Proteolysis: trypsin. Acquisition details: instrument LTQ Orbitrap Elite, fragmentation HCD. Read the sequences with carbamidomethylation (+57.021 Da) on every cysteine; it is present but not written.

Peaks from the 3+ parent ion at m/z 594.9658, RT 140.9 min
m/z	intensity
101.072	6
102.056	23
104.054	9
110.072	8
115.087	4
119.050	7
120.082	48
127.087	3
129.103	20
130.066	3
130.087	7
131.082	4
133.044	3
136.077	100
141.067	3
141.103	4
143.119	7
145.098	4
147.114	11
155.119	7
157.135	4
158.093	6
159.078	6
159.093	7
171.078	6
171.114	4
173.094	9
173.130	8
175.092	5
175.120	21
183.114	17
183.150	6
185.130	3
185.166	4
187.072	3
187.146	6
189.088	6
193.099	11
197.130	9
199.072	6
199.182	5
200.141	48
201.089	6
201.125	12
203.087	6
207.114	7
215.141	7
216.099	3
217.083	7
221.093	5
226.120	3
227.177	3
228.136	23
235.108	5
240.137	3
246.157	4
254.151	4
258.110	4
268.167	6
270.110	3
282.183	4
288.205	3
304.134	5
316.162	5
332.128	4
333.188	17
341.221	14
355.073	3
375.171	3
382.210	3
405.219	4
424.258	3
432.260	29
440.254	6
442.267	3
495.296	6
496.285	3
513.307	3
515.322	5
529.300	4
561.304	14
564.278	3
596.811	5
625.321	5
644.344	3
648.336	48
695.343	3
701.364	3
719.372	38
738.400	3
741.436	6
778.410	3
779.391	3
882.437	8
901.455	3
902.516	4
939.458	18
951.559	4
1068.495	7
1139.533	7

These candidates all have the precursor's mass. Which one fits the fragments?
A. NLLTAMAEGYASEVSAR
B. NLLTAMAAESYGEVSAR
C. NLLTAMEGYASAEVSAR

Candidate A: NLLTAMAEGYASEVSAR. b and y ions matched in the spectrum: 17 for A, 12 for B and 12 for C.

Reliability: almost certain
Fragment ions: 102.056: imm(E), 104.054: imm(M), 131.082: int. AS-CO, 136.077: imm(Y), 141.067: int. AS-H2O, 145.098: int. TA-CO, 158.093: y(1)-NH3, 159.078: int. AS, 173.094: int. TA, 175.092: int. AM-CO, 175.120: y(1), 187.072: int. EG, 187.146: int. LT-CO, 189.088: int. SE-CO, 193.099: int. GY-CO, 197.130: int. LT-H2O, 199.072: int. SE-H2O, 199.182: int. LL-CO, 200.141: a(2), 201.089: int. AE, 203.087: int. AM, 207.114: int. YA-CO, 215.141: int. LT, 217.083: int. SE, 221.093: int. GY, 227.177: int. LL, 228.136: b(2), 235.108: int. YA, 246.157: y(2), 258.110: int. AEG, 304.134: int. TAM, 316.162: y(3)-NH3, 332.128: int. MAE, 333.188: y(3), 341.221: b(3), 375.171: int. TAMA, 424.258: b(4)-H2O, 432.260: y(4), 442.267: b(4), 495.296: b(5)-H2O, 496.285: b(5)-NH3, 513.307: b(5), 561.304: y(5), 644.344: b(6), 648.336: y(6), 701.364: y(7)-H2O, 719.372: y(7), 882.437: y(8), 901.455: b(9), 939.458: y(9), 1068.495: y(10), 1139.533: y(11)